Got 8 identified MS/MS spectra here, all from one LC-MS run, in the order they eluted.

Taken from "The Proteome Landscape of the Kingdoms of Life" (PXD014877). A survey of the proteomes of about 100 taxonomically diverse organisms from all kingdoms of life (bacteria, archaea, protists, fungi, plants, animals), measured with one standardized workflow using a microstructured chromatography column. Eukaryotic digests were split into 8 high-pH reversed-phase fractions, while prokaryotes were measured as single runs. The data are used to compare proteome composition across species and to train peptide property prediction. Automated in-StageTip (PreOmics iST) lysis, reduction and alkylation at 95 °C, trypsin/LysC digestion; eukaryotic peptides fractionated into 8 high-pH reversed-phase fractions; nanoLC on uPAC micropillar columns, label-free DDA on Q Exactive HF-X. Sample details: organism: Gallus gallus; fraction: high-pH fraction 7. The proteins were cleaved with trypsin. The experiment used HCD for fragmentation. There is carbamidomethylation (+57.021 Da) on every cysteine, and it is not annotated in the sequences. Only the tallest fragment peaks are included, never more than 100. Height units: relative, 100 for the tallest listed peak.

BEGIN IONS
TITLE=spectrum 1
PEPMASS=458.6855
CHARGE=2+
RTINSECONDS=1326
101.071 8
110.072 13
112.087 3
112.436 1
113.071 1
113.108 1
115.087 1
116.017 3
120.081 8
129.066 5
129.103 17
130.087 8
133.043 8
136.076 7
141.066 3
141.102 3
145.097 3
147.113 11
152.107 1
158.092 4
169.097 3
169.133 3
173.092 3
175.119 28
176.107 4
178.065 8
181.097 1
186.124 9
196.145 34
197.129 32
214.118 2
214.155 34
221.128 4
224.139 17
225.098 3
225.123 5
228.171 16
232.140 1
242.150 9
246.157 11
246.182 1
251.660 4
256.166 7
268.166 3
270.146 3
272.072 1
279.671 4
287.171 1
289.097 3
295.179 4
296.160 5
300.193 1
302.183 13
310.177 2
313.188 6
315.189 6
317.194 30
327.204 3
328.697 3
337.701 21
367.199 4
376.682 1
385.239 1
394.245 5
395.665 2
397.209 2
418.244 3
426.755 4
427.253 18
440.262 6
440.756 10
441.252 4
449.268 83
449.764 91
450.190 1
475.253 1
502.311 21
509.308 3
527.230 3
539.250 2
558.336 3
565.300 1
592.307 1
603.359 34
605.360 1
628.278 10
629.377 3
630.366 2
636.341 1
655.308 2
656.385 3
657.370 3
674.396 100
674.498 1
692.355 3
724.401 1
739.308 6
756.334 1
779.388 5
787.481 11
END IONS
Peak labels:
101.071 → Q immonium
129.103 → y1-H2O
130.087 → y1-NH3
133.043 → a1
136.076 → Y immonium
147.113 → y1
272.072 → b2-NH3
289.097 → b2
310.177 → y2
367.199 → y3
527.230 → y4
628.278 → y5
739.308 → y6-NH3
756.334 → y6
Call: CQTCGYK (90%)
Calculated mass: 915.3579 Da
Error: -1.6 ppm
Neutral mass: 915.356 Da

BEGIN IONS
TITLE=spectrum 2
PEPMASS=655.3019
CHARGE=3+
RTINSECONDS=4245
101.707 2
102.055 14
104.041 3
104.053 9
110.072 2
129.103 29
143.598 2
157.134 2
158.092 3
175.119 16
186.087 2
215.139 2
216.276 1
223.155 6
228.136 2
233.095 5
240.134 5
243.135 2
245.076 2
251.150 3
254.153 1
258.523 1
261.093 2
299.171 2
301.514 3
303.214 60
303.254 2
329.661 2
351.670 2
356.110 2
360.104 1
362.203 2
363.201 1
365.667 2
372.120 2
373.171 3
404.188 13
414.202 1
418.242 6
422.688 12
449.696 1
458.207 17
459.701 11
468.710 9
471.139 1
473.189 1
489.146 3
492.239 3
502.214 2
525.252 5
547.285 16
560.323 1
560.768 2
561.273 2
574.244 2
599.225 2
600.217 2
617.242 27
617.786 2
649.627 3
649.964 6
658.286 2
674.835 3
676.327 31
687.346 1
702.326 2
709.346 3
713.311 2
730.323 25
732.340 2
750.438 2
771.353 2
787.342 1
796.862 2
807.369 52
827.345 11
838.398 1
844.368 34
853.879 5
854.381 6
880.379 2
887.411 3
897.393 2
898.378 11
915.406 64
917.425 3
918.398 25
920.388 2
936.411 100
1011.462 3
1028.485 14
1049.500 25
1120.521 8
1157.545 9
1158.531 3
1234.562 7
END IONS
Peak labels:
102.055 → E immonium
104.053 → M immonium
143.598 → y2-NH3++
158.092 → y1-NH3
175.119 → y1
186.087 → NA internal
215.139 → IE-CO internal
228.136 → IN internal
240.134 → b2-H2O
243.135 → IE internal
245.076 → ED internal
299.171 → INA internal
303.214 → y2
329.661 → y5-H2O++
360.104 → DED internal
365.667 → b6++
373.171 → b3
404.188 → y6++
414.202 → DINA internal
418.242 → y3
422.688 → b7++
449.696 → b8-NH3++
458.207 → b8++
459.701 → y7-H2O++
468.710 → y7++
473.189 → DEDI internal
489.146 → EDED internal
502.214 → b4
525.252 → y8++
547.285 → y4
560.768 → y9++
561.273 → y9++ isotope
599.225 → b5-H2O
600.217 → b5-NH3
617.242 → b5
617.786 → y10++
649.627 → precursor-NH3+++
676.327 → y5
730.323 → b6
807.369 → y6
827.345 → b7-NH3
844.368 → b7
853.879 → y14++
854.381 → y14++ isotope
887.411 → a8
897.393 → b8-H2O
898.378 → b8-NH3
915.406 → b8
918.398 → y15++
936.411 → y7
1011.462 → b9-NH3
1028.485 → b9
1049.500 → y8
1120.521 → y9
1157.545 → b10
1234.562 → y10
Call: KEDEDINAIEMEEDKR (99%)
Calculated mass: 1962.8841 Da
Error: -0.1 ppm
Neutral mass: 1962.884 Da

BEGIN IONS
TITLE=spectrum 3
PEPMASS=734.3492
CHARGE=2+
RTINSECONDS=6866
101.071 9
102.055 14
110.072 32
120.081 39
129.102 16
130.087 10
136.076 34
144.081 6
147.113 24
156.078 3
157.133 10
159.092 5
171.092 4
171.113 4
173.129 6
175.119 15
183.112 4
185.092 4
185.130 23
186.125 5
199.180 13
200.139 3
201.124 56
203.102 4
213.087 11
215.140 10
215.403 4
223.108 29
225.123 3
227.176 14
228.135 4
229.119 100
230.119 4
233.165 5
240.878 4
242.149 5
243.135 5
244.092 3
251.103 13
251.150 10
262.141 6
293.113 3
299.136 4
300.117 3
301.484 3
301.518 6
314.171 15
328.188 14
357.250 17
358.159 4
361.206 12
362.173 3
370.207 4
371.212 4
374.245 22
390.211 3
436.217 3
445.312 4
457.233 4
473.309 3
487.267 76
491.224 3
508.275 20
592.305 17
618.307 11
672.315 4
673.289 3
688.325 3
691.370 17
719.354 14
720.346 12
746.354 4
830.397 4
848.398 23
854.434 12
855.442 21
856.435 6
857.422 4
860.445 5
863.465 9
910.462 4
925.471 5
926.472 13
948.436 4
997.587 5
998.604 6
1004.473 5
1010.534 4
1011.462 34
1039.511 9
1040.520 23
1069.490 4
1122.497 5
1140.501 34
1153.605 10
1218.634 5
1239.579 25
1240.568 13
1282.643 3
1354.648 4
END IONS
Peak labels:
102.055 → E immonium
129.102 → y1-H2O
130.087 → y1-NH3
136.076 → Y immonium
147.113 → y1
159.092 → W immonium
201.124 → a2
229.119 → b2
293.113 → EY internal
328.188 → b3
358.159 → EVE internal
390.211 → y3
457.233 → b4
487.267 → y4
618.307 → y5
719.354 → y6
848.398 → y7
1011.462 → y8
1122.497 → y9-H2O
1140.501 → y9
1239.579 → y10
Call: VEVEYETMPGWK (90%)
Calculated mass: 1466.6752 Da
Error: +5.9 ppm
Neutral mass: 1466.684 Da

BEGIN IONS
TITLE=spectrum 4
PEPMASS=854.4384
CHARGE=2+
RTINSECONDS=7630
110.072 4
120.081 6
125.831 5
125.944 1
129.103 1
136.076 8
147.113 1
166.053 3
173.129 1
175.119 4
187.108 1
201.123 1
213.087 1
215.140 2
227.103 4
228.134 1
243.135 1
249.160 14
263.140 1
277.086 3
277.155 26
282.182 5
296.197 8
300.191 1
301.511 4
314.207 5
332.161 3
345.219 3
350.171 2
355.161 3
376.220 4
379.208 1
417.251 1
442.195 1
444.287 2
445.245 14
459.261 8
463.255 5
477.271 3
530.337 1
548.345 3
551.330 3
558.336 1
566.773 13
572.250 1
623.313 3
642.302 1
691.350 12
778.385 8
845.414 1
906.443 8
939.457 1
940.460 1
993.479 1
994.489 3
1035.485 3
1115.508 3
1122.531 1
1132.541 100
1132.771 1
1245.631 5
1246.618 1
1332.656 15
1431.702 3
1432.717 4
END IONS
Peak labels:
120.081 → F immonium
136.076 → Y immonium
173.129 → SL-CO internal
175.119 → y1
187.108 → VS internal
201.123 → SL internal
227.103 → PE internal
249.160 → a2
263.140 → YV internal
277.155 → b2
282.182 → VSL-H2O internal
300.191 → VSL internal
332.161 → YVS-H2O internal
350.171 → YVS internal
355.161 → PEQ internal
376.220 → b3
442.195 → PEQS internal
445.245 → b4-H2O
463.255 → b4
558.336 → b5-H2O
566.773 → y10++
623.313 → y11++
691.350 → y6
778.385 → y7
906.443 → y8
1035.485 → y9
1115.508 → y10-NH3
1132.541 → y10
1245.631 → y11
1332.656 → y12
Call: LYVSLPEQSPGSQFR (99%)
Calculated mass: 1706.8628 Da
Error: -0.3 ppm
Neutral mass: 1706.862 Da

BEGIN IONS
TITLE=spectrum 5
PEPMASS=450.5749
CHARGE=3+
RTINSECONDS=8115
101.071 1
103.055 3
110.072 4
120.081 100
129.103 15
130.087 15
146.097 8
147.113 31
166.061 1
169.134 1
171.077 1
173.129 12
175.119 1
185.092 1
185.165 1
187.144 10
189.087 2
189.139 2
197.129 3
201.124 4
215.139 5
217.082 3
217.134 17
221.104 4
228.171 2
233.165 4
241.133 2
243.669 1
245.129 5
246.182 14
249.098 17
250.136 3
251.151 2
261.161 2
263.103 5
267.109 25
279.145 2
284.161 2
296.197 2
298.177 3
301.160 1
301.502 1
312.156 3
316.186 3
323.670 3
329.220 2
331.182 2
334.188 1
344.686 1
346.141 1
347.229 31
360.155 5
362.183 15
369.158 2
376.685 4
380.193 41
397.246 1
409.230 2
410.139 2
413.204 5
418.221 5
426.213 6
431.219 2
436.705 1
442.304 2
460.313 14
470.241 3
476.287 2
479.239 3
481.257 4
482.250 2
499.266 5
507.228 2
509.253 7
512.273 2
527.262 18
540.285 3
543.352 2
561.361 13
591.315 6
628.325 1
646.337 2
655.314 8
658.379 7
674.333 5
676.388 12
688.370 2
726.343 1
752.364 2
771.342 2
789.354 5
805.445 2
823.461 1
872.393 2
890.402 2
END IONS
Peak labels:
110.072 → H immonium
120.081 → F immonium
129.103 → y1-H2O
130.087 → y1-NH3
147.113 → y1
173.129 → TV-CO internal
187.144 → TI-CO internal
189.087 → DT-CO internal
197.129 → TI-H2O internal
201.124 → TV internal
215.139 → TI internal
217.082 → DT internal
228.171 → y2-H2O
233.165 → LF-CO internal
246.182 → y2
249.098 → b2-H2O
251.151 → HL internal
261.161 → LF internal
263.103 → FD internal
267.109 → b2
298.177 → TIT-H2O internal
316.186 → TIT internal
329.220 → y3-H2O
347.229 → y3
362.183 → b3-H2O
380.193 → b3
436.705 → b7-H2O++
442.304 → y4-H2O
460.313 → y4
499.266 → a4
509.253 → b4-H2O
527.262 → b4
543.352 → y5-H2O
561.361 → y5
646.337 → a5
658.379 → y6-H2O
674.333 → b5
676.388 → y6
771.342 → b6-H2O
789.354 → b6
805.445 → y7-H2O
823.461 → y7
872.393 → b7-H2O
890.402 → b7
Call: EHLFFDTITVK (99%)
Calculated mass: 1348.7027 Da
Error: +0.1 ppm
Neutral mass: 1348.703 Da

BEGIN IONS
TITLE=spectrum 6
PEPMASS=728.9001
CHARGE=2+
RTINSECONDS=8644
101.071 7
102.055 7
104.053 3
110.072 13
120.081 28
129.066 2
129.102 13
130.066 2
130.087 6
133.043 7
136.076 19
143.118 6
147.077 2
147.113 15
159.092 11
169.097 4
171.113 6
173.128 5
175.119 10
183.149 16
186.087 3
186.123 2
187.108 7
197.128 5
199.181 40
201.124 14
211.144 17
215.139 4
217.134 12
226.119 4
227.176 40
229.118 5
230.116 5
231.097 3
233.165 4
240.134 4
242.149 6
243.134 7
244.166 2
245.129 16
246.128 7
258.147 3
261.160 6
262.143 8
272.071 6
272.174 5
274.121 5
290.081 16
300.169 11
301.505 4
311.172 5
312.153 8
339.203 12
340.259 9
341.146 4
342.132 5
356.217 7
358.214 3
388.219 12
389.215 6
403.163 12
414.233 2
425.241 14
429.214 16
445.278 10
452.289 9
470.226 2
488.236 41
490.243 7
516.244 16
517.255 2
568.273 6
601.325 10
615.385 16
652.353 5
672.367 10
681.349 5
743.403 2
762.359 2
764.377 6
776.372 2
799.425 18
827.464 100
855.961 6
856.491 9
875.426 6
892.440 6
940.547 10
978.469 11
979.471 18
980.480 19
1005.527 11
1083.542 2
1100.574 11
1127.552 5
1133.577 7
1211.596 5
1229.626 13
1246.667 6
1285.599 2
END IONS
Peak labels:
101.071 → Q immonium
102.055 → E immonium
129.102 → y1-H2O
130.087 → y1-NH3
136.076 → Y immonium
147.113 → y1
183.149 → a2
211.144 → b2
262.143 → y2
339.203 → PLQ internal
342.132 → PED internal
452.289 → b4
470.226 → y4-H2O
488.236 → y4
601.325 → y5
672.367 → y11++
764.377 → y6
856.491 → b7
875.426 → y7-NH3
892.440 → y7
1005.527 → y8
1133.577 → y9
1229.626 → y10-NH3
1246.667 → y10
Call: LPLQLQYLPEDK (90%)
Calculated mass: 1455.7973 Da
Error: -8.0 ppm
Neutral mass: 1455.786 Da

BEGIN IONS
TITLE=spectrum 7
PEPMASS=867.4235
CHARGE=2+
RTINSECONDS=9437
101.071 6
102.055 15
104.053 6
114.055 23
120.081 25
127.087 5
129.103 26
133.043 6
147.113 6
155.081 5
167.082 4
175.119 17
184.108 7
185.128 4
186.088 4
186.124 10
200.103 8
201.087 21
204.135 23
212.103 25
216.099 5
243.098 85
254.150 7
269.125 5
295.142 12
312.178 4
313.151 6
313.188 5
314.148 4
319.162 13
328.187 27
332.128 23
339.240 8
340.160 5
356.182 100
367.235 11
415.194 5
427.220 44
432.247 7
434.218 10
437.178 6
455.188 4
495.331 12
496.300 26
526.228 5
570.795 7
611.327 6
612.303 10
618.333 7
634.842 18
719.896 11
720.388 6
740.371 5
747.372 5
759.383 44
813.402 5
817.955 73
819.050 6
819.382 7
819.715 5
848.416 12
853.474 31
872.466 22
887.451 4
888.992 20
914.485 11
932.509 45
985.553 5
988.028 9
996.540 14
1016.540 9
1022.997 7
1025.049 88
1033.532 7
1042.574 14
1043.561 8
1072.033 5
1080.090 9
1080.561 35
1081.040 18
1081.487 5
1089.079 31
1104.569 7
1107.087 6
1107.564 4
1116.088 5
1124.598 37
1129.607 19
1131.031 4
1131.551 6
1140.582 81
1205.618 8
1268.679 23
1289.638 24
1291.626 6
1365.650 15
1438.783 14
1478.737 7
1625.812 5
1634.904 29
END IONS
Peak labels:
101.071 → Q immonium
102.055 → E immonium
104.053 → M immonium
133.043 → C(cam) immonium
175.119 → y1
201.087 → b2
332.128 → b3
434.218 → y3
759.383 → y6
872.466 → y7
985.553 → y8
1042.574 → y9
1129.607 → y10
1289.638 → y11
Call: AEMICSGILPIDQMR (90%)
Calculated mass: 1732.8310 Da
Error: +0.8 ppm
Neutral mass: 1732.832 Da

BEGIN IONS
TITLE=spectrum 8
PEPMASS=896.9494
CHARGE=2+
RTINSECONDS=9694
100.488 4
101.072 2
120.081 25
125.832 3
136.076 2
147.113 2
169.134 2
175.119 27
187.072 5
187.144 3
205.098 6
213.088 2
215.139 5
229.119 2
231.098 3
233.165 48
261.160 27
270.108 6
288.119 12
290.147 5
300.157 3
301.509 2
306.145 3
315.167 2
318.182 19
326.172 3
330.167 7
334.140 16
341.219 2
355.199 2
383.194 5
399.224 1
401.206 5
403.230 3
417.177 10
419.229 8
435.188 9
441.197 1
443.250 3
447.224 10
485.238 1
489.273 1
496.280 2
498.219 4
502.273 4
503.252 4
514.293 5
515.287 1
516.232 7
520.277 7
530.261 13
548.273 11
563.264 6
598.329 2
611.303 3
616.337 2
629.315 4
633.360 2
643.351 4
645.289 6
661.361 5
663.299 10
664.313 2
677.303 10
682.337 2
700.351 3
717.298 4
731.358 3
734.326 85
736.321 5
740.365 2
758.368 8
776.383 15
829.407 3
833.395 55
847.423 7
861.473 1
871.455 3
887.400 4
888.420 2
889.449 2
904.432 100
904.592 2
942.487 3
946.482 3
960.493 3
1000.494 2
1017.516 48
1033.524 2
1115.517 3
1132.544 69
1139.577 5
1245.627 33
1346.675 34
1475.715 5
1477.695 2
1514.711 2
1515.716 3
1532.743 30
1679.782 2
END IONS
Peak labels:
120.081 → F immonium
175.119 → y1
187.072 → GE internal
187.144 → TI-CO internal
205.098 → FG internal
213.088 → ET-H2O internal
215.139 → TI internal
229.119 → ID internal
231.098 → ET internal
233.165 → a2
261.160 → b2
270.108 → GET-H2O internal
288.119 → GET internal
290.147 → y2
300.157 → DIA internal
318.182 → b3
330.167 → TID internal
334.140 → FGE internal
341.219 → IAVG internal
399.224 → DIAV internal
401.206 → GETI internal
403.230 → y3
419.229 → a4
435.188 → FGET internal
443.250 → TIDI internal
447.224 → b4
520.277 → a5
530.261 → b5-H2O
548.273 → b5
563.264 → y4
633.360 → a6
643.351 → b6-H2O
661.361 → b6
677.303 → y5
717.298 → y6-NH3
734.326 → y6
758.368 → b7-H2O
776.383 → b7
833.395 → y7
871.455 → b8-H2O
887.400 → y8-NH3
904.432 → y8
942.487 → b9-H2O
1000.494 → y9-NH3
1017.516 → y9
1115.517 → y10-NH3
1132.544 → y10
1245.627 → y11
1346.675 → y12
1475.715 → y13
1515.716 → y14-NH3
1532.743 → y14
Call: IFGETIDIAVGNCLDR (99%)
Calculated mass: 1791.8825 Da
Error: +1.0 ppm
Neutral mass: 1791.884 Da